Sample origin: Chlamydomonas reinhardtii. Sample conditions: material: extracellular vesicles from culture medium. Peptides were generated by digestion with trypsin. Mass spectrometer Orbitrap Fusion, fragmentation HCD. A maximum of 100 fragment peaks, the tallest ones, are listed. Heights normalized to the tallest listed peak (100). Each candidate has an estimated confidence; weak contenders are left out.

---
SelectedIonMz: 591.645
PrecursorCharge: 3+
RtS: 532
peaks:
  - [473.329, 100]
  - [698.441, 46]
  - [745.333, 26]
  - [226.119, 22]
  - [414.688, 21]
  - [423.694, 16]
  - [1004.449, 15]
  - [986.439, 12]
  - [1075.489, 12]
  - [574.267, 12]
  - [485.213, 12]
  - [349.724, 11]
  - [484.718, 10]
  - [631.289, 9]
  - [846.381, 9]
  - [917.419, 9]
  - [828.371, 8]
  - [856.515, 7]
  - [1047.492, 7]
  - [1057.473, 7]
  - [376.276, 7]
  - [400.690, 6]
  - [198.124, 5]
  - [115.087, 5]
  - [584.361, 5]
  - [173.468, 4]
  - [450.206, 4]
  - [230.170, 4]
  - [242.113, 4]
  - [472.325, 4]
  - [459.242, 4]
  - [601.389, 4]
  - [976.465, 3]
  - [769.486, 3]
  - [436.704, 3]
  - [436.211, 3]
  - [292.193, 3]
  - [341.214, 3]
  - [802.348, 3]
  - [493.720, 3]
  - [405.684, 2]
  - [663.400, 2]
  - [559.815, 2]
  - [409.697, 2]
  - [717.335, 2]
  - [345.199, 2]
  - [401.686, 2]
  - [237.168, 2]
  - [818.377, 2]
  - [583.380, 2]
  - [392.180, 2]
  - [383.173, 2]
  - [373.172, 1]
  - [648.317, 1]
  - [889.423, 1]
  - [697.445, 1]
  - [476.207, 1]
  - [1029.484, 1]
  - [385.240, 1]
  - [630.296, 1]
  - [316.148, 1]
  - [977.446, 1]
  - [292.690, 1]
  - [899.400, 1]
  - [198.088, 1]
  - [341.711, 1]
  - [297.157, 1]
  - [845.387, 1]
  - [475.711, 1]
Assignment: [TMT6plex]-DGGDGNTASAPQPK[TMT6plex], 99%
Mods: a TMT 6/10/11-plex tag on the N-terminus and a TMT 6/10/11-plex tag on K14; Formula: C68[13C]8H123N19[15N]2O27; Share of listed intensity explained: 73%; Cleavages seen: 12 of 13; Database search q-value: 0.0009; Measured neutral mass: 1771.913 Da; Order not fixed by the main ion series: none
Peak assignments:
internal PQ-CO 198.124
internal PQ 226.119
intact tag 230.170
y2^2+ 237.168
internal APQ 297.157
y4-NH3^2+ 341.214
b1 345.199
y4^2+ 349.724
y1 376.276
y5^2+ 385.240
b3 459.242
y2 473.329
b4 574.267
y3-H2O 583.380
y3-NH3 584.361
y3 601.389
b5 631.289
y4 698.441
a6 717.335
b6 745.333
y5 769.486
b7-H2O 828.371
b7 846.381
y6 856.515
a8 889.423
b8-H2O 899.400
b8 917.419
b9-H2O 986.439
b9 1004.449
a10 1047.492
b10-H2O 1057.473
b10 1075.489